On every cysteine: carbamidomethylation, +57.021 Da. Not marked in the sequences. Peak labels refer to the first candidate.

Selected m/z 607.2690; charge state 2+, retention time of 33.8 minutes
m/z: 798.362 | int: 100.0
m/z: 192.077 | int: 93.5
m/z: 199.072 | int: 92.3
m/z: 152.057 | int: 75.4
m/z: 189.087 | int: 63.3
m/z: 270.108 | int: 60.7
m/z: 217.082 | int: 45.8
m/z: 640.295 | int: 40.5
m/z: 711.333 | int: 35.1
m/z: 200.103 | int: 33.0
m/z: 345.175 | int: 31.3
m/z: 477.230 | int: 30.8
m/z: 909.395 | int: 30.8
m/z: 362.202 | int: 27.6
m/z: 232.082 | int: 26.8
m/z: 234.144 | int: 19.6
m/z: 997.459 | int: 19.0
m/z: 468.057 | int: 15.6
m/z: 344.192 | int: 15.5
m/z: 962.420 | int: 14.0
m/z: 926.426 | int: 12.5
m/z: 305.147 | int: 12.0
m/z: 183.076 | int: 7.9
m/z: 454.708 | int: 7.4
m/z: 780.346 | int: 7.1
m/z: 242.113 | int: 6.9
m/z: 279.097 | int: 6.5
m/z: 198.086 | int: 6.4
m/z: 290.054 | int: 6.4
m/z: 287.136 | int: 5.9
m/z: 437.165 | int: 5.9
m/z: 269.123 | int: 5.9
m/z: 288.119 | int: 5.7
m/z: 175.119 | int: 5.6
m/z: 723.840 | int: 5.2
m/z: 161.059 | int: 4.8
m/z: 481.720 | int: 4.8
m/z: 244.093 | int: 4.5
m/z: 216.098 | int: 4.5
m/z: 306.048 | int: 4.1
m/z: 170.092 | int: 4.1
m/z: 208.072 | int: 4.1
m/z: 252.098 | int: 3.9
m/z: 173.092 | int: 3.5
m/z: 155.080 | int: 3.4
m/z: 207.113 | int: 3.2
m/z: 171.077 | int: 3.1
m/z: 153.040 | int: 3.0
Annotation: 155.080 TA-H2O internal | 173.092 TA internal | 189.087 a(2) | 198.086 QS-H2O internal | 199.072 b(2)-H2O | 200.103 AQ internal | 216.098 QS internal | 217.082 b(2) | 234.144 y(2) | 244.093 DQ internal | 269.123 AQS-H2O internal | 270.108 b(3)-H2O | 279.097 YD internal | 287.136 AQS internal | 288.119 b(3) | 344.192 y(3)-H2O | 345.175 y(3)-NH3 | 362.202 y(3) | 437.165 SAYD internal | 454.708 y(8)-H2O(2+) | 477.230 y(4) | 640.295 y(5) | 711.333 y(6) | 780.346 y(7)-H2O | 798.362 y(7) | 909.395 y(8)-NH3 | 926.426 y(8) | 997.459 y(9)
ID: DTAQSAYDQSK
Estimated confidence: 0.99
PTMs: none
Calculated monoisotopic mass: 1212.5259 Da
Precursor error: -2.0 ppm
Intensity explained: 70%
Backbone bonds with an ion: 8 of 10
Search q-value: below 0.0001
Protein match: Guanine deaminase (SPO2956, Q5LP92)
Position in protein: 172-182
Taxon: Ruegeria pomeroyi

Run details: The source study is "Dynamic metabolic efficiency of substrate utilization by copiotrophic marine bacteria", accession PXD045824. The study's record names Alteromonas macleodii and Ruegeria pomeroyi DSS-3. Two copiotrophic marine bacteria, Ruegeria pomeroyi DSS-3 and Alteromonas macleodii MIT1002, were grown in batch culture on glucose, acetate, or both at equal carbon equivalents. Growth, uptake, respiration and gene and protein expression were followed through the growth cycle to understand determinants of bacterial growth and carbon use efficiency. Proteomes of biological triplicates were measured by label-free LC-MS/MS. Experimental condition: strain: DSS-3; material: cells; medium: glucose + acetate. enzyme=trypsin. Tandem mass spectra were obtained on Orbitrap Fusion.